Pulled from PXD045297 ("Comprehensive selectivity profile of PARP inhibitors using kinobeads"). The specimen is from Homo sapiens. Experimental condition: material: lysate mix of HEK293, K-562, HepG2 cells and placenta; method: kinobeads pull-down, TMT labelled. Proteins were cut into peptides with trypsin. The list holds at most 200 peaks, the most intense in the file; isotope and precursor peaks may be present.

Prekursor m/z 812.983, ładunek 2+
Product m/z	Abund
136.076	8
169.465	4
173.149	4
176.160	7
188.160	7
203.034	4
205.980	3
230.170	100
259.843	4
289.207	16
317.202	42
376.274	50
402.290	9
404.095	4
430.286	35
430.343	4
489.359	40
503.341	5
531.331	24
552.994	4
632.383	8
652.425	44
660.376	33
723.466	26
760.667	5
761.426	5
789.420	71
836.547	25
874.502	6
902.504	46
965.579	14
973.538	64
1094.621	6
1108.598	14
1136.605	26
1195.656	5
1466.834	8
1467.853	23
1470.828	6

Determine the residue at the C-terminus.
K, lysine.

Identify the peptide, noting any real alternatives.
1) [TMT6plex]-SLTEELAYLK[TMT6plex] | 99%

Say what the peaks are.
ion	m/z
Imm-Y	136.076
cleaved tag	230.170
a1	289.207
b1	317.202
y1	376.274
a2	402.290
b2	430.286
y2	489.359
a3	503.341
b3	531.331
a4	632.383
y3	652.425
b4	660.376
y4	723.466
a5	761.426
b5	789.420
y5	836.547
a6	874.502
b6	902.504
y6	965.579
b7	973.538
y7	1094.621
b8	1136.605

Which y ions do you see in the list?
y1, y2, y3, y4, y5, y6 and y7.

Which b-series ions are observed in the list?
b1, b2, b3, b4, b5, b6, b7 and b8.

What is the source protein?
Keratin, type I cytoskeletal 10 (KRT10, P13645), residues 275 to 284.

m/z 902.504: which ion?
m/z: 902.504 | Ion: b6 | Description: the first 6 residues (SLTEEL), charge 1+